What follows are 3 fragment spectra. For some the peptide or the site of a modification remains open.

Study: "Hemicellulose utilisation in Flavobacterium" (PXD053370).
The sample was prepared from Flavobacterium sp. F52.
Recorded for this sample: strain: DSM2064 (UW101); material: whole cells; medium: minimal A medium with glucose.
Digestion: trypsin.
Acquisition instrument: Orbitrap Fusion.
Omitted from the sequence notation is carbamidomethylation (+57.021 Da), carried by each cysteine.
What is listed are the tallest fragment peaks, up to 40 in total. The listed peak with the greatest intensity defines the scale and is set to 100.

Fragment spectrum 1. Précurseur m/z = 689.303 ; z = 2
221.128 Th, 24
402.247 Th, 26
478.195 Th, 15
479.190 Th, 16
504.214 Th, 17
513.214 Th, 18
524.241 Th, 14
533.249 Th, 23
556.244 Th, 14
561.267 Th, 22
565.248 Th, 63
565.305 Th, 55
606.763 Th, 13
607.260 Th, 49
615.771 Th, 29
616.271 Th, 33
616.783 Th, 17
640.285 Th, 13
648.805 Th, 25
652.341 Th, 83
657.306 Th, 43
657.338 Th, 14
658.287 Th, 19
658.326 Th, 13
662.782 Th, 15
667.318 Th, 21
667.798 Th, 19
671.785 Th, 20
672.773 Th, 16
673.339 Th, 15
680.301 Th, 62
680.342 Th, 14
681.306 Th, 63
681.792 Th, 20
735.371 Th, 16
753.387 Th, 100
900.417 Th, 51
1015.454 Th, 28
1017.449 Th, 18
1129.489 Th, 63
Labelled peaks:
- y6, 753.387
- y5, 652.341
- y9^2+, 565.248
- y9, 1129.489
- prec-18^2+, 680.301
- y4, 565.305
- y7, 900.417
- y10-17^2+, 607.260
- prec-64^2+, 657.306
- y10^2+ isotope, 616.271
- y10^2+, 615.771
- y8, 1015.454
- y3, 402.247
- a2, 221.128
- y9-64^2+, 533.249
- y6-18, 735.371
- b4, 478.195
- y9-18^2+, 556.244
- y10-18^2+, 606.763
Likeliest peptide: FTNDM(ox)TSYNLR
Confidence in the match: 50%
Other possibilities: FTNDM(ox)TSYNIR (50%)

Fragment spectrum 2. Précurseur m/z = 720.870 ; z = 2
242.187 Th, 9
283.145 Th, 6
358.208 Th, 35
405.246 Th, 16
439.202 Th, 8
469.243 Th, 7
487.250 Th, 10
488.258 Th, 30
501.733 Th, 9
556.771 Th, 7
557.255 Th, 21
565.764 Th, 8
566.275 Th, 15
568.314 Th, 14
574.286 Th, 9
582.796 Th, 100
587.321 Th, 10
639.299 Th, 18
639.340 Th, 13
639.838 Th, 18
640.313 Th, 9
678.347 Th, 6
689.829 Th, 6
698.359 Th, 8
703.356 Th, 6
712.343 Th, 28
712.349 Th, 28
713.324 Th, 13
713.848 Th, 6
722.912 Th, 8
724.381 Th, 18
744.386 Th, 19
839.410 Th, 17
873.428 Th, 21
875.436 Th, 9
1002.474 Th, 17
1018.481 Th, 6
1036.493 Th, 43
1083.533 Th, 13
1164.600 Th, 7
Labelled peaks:
- y10^2+, 582.796
- y9, 1036.493
- y3, 358.208
- prec-17^2+, 712.349
- y8, 873.428
- y7, 744.386
- y11^2+ isotope, 639.838
- b11-17^2+, 639.299
- b3, 405.246
- b4, 568.314
- b9, 1083.533
- y11^2+, 639.340
- y4, 487.250
- y10-17^2+, 574.286
- int LK, 242.187
- y10, 1164.600
- y4-18, 469.243
- y9-18, 1018.481
Likeliest peptide: YLKYEGSIEPNK
Confidence in the match: 99%
Other possibilities: -
Elemental formula: C66H101N15O21
Order not fixed by the main ion series: G6-I8, P10-K12
Likely interfering peptide: YFQYDHVGQGAR, 2+, precursor 720.83. Ions: y5 488.258, y6 587.321, y7 724.381, y8 839.410, y9 1002.474

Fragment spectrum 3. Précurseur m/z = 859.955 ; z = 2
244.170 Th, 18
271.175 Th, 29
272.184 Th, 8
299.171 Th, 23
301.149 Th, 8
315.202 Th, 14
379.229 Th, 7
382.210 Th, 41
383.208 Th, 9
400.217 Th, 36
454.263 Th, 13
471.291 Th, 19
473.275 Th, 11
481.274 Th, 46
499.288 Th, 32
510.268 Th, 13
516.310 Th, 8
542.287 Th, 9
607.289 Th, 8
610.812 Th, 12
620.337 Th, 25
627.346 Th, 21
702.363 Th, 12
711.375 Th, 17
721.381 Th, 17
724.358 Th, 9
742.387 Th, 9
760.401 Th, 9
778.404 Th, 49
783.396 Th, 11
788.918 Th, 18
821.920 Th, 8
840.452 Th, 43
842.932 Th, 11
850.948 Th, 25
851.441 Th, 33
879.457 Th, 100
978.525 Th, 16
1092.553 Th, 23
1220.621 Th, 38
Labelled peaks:
- y9, 879.457
- y8, 778.404
- b6-18, 481.274
- b9, 840.452
- b5-18, 382.210
- y12, 1220.621
- b5, 400.217
- prec-17^2+, 851.441
- b6, 499.288
- a4, 271.175
- prec-18^2+, 850.948
- y6, 620.337
- y11, 1092.553
- b4, 299.171
- b7, 627.346
- a6, 471.291
- y16^2+, 788.918
- y2, 244.170
- y7, 721.381
- y10, 978.525
- y3, 315.202
- y12^2+, 610.812
- y14-17^2+, 702.363
- y5, 473.275
- b8-17, 724.358
- y15^2+, 760.401
Likeliest peptide: AAGVTVQNVTGTFGTAPK
Confidence in the match: 99%
Other possibilities: -
Elemental formula: C75H123N21O25
Order not fixed by the main ion series: G14-T15, P17-K18